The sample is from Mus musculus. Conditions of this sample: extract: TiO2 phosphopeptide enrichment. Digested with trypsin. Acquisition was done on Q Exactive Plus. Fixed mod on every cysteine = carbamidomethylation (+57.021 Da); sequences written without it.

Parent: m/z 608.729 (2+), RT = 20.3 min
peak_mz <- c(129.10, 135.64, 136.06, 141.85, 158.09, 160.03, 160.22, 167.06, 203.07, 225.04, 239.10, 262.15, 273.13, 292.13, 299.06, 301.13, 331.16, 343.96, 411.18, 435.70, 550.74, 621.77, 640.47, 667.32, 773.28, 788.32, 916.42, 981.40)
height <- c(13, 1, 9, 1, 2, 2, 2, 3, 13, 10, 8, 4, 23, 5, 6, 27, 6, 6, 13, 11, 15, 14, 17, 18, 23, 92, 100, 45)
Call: HYQTEEKS[Phospho]D 90%
Chemical formula: C47H70N13O23P; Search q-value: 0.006; Protein: General transcription factor IIF subunit 2 (Gtf2f2, Q8R0A0); Taxon: Mus musculus; Observed mass: 1215.443 Da; Order taken from the database: H1-Y2, Q3-E6, S8-D9
Peak assignments:
* 916.42 = b7
* 788.32 = b6
* 981.40 = y8-H3PO4
* 301.13 = b2
* 273.13 = a2
* 203.07 = y2-H3PO4
* 411.18 = b3-H2O
* 331.16 = y3-H3PO4
* 292.13 = internal YQ